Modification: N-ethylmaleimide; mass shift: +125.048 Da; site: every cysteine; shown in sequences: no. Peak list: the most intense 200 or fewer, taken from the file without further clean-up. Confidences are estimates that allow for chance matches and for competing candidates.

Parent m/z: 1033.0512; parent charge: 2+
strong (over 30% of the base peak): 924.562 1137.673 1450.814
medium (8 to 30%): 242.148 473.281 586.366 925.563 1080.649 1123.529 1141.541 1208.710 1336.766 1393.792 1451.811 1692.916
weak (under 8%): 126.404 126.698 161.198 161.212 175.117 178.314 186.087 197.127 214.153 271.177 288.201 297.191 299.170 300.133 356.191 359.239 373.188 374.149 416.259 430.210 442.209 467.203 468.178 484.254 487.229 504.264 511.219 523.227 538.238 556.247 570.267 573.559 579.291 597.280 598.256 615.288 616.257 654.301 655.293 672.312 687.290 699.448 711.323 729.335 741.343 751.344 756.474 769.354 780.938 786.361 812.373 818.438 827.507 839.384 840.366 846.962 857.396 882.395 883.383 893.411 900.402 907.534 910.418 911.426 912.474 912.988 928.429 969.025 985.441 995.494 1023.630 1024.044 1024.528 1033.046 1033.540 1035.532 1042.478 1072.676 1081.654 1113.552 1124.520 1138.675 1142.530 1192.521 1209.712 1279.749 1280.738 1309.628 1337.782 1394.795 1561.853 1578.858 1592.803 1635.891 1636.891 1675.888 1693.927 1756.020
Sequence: GALMGGQGGGAAGGVPAGILGGALR
Certainty: 0.99
Other candidates: none
Modifications: none | Calculated monoisotopic mass: 2064.0898 Da | Bond coverage: 23 of 24 | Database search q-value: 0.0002
Peak assignments: y10+ (924.562) | y13+ (1137.673) | y18+ (1450.814) | y14+ (1208.710) | y10+ isotope (925.563) | b15+ (1141.541) | y5+ (473.281) | y17+ (1393.792) | y6+ (586.366) | y16+ (1336.766) | y12+ (1080.649) | b3+ (242.148) | b15-H2O+ (1123.529) | y21+ (1692.916) | y18+ isotope (1451.811) | y15+ (1279.749) | parent++ (1033.046) | y8+ (756.474) | y13+ isotope (1138.675) | y14+ isotope (1209.712) | y11+ (1023.630) | parent++ isotope (1033.540) | b12+ (928.429) | y1+ (175.117) | parent-H2O++ (1024.044) | y20+ (1635.891) | b11-H2O+ (839.384) | y17+ isotope (1394.795) | b11+ (857.396) | b7+ (615.288) | y21+ isotope (1693.927) | b14+ (1042.478) | b7-H2O+ (597.280) | b12-H2O+ (910.418) | y22++ (912.474) | y19+ (1578.858) | b8+ (672.312) | y4+ (416.259) | parent-NH3++ (1024.528) | y9+ (827.507) | internal-MGGQ (374.149) | y2+ (288.201) | y12+ isotope (1081.654) | y7+ (699.448) | b11-NH3+ (840.366) | b7-NH3+ (598.256) | b6+ (487.229) | y23++ (969.025) | y19-NH3+ (1561.853) | y3+ (359.239) | b4+ (373.188) | b12-H2O+ isotope (911.426) | b13+ (985.441) | b9-H2O+ (711.323) | internal-LGGA (299.170) | y20++ (818.438) | a15+ (1113.552) | b9+ (729.335) | b5+ (430.210) | y20+ isotope (1636.891) | b8-NH3+ (655.293) | b17+ (1309.628) | b10+ (786.361) | y10-NH3+ (907.534) | y21++ (846.962) | b20+ (1592.803) | y21-NH3+ (1675.888) | b8-H2O+ (654.301) | internal-VP (197.127) | y2-NH3+ (271.177) | a3+ (214.153) | internal-GQ (186.087)

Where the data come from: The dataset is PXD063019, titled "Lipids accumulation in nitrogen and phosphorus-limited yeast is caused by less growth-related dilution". Species in the dataset: Yarrowia lipolytica and Rhodotorula toruloides. Experimental condition: strain: IFO0880; material: cells; method: label-free data-dependent acquisition, Orbitrap Fusion Lumos. Enzyme used for proteolysis: trypsin. These are HCD spectra.